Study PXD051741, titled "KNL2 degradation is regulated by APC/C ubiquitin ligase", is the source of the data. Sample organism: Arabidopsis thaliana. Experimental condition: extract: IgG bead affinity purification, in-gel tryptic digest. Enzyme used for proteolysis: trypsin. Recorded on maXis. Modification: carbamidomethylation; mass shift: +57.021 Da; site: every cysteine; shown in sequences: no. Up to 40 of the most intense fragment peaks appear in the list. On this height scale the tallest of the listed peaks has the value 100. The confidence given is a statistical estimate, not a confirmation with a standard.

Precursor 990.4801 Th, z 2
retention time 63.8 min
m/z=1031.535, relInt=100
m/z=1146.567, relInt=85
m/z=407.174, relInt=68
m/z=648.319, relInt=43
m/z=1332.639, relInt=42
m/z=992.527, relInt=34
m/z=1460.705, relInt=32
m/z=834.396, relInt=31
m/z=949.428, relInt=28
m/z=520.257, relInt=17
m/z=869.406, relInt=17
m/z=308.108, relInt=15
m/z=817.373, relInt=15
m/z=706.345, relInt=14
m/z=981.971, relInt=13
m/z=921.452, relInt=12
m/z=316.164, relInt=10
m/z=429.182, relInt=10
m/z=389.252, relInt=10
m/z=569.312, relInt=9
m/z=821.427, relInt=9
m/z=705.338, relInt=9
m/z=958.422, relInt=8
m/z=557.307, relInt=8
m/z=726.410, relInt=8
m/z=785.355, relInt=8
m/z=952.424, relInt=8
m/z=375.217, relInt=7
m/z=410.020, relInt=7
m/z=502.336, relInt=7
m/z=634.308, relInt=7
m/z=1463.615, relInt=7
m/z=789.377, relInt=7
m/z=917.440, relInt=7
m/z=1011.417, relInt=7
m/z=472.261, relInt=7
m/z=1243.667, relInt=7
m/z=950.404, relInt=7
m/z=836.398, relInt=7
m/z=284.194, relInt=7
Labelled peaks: b2+ (308.108); y3+ (389.252); b3+ (407.174); y4+ (502.336); b4+ (520.257); b5+ (648.319); b6-NH3+ (817.373); b6+ (834.396); b7+ (949.428); precursor-NH3++ (981.971); y9+ (1031.535); y10+ (1146.567); y11+ (1332.639); y12+ (1460.705)
Peptide call: FCVLQWDPESSELITR (99%)
PTMs: only the fixed ones; Elemental formula: C88H134N22O28S; Calculated monoisotopic mass: 1978.9459 Da; Mass error: -0.1 ppm; Cleavages seen: 8 of 15; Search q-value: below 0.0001; Neutral mass: 1978.946 Da; Order not shown by the fragments: F1-C2, P8-E12, I14-R16